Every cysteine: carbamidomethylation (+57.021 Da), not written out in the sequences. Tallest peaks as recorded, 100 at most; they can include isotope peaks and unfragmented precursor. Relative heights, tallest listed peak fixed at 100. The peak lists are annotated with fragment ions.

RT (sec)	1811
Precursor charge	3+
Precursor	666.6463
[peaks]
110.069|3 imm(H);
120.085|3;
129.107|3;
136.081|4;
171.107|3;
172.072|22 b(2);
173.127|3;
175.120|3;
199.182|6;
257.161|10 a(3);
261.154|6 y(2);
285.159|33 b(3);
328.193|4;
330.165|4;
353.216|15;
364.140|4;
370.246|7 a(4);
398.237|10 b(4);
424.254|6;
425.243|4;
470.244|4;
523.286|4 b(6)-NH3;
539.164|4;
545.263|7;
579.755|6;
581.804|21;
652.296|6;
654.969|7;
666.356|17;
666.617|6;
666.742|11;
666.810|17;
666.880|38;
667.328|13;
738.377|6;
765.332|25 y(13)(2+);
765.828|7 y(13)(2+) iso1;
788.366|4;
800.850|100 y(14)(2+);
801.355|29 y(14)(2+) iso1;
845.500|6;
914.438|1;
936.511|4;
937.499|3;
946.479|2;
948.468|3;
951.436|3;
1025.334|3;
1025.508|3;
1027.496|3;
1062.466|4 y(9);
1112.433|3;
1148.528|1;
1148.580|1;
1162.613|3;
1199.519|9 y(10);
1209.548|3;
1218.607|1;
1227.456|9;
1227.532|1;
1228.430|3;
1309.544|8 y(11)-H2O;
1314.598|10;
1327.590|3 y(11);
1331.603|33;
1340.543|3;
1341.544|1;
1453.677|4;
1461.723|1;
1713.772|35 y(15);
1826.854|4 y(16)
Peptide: GNLIAAMQHADEEEDINK
Conf.: good, 90%
Elemental formula: C82H132N24O32S
Theoretical neutral mass: 1996.9160 Da
Mass error: +0.5 ppm
Matched intensity: 49%
Bond coverage: 8 of 17
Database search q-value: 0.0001
Measured neutral mass: 1996.917 Da
Order taken from the database: G1-N2, A6-M7, A10-I16, N17-K18

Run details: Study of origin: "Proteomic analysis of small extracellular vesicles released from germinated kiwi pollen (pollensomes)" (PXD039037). organism=Actinidia chinensis. Recorded for this sample: material: extracellular vesicles from pollen; treatment: germinated pollen; medium: germination medium (10% sucrose, boric acid, calcium nitrate). Digest: trypsin. Data acquired on TripleTOF 6600.